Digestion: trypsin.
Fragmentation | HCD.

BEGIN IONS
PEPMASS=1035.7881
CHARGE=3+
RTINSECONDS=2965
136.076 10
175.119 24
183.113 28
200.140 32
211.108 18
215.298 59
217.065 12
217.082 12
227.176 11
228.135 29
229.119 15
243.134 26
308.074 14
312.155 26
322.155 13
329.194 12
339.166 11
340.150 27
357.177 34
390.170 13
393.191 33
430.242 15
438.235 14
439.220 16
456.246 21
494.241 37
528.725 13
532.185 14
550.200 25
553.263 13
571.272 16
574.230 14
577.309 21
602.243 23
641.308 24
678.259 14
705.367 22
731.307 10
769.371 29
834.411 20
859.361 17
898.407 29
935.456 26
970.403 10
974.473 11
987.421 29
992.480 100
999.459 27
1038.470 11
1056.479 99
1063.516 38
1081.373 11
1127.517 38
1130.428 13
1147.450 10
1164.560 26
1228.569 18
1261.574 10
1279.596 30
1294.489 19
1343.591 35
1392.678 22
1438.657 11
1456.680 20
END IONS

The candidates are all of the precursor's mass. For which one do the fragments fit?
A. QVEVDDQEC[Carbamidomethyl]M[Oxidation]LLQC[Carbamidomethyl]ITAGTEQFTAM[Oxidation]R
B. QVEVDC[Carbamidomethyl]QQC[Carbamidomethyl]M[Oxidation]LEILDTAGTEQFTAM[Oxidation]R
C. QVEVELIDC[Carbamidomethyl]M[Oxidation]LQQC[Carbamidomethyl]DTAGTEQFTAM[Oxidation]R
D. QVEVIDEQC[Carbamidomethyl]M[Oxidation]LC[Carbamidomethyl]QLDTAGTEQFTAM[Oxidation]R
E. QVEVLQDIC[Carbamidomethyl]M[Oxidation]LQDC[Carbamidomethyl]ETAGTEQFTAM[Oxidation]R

B. Matched ions (b and y): 15 for A, 22 for B, 15 for C, 16 for D and 14 for E.

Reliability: firm
Interpreted peaks:
ion	m/z
y9-CH4SO	992.480
y9	1056.479
y10	1127.517
y10-CH4SO	1063.516
y4	494.241
y12	1343.591
b3	357.177
y3	393.191
a2	200.140
y12-CH4SO	1279.596
b2	228.135
y6	769.371
y7	898.407
b8	987.421
y8	999.459
b3-NH3	340.150
int LE	243.134
y5-H2O++	312.155
y11-CH4SO	1164.560
y8-CH4SO	935.456
int C[Carbamidomethyl]M[Oxidation]LE	550.200
y5	641.308
y1	175.119
y6-CH4SO	705.367
y13-CH4SO	1392.678
y5-CH4SO	577.309
b4	456.246
y13	1456.680
y7-CH4SO	834.411
b10	1294.489
y11	1228.569
b2-NH3	211.108
b7	859.361
b4-NH3	439.220
b5	571.272
int VE	229.119
y4-CH4SO	430.242
b4-H2O	438.235
int DC[Carbamidomethyl]QQ	532.185
int C[Carbamidomethyl]M[Oxidation]	308.074
y2	322.155
b9-NH3	1130.428
b5-H2O	553.263
int M[Oxidation]LE	390.170
y3-CH4SO	329.194
int DT	217.082
y13-H2O	1438.657
b3-H2O	339.166
int IL	227.176
y9-H2O	1038.470
b9	1147.450
b6	731.307
b8-NH3	970.403